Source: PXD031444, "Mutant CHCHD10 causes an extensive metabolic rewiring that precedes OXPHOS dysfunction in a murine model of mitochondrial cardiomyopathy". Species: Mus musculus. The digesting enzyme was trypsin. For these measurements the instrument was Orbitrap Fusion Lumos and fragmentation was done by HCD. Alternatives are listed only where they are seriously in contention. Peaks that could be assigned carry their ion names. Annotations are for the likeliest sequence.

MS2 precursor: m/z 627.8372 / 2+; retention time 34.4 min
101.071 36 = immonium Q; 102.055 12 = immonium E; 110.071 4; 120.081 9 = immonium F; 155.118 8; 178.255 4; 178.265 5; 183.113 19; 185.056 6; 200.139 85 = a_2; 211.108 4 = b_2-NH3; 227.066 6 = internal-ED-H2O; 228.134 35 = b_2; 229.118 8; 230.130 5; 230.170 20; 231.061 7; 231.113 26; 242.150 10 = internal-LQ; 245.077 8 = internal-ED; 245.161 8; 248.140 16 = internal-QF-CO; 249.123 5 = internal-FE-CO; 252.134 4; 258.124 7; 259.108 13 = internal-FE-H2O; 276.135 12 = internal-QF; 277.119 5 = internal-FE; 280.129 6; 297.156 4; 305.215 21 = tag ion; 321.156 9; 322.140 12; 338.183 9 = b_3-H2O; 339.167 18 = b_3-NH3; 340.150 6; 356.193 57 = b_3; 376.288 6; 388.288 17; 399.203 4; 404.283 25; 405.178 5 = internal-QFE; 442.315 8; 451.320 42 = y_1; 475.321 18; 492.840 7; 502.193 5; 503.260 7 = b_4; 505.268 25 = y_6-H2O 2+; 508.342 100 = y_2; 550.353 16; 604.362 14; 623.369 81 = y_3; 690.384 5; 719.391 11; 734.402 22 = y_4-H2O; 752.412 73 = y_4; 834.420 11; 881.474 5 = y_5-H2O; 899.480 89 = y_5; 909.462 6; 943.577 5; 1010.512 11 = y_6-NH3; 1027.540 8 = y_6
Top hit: NLQFEDGK(tmtpro)
Confidence: secure
Molecular formula: C49[13C]7H88N12[15N]2O18 | Calculated monoisotopic mass: 1253.6577 Da | Share of listed intensity explained: 72% | Bonds covered: 6 of 7 | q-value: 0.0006 | From protein: Mitochondrial 10-formyltetrahydrofolate dehydrogenase (Aldh1l2, Q8K009) | Taxon: Mus musculus | Measured neutral mass: 1253.660 Da | Stretches of unproven order: N1-L2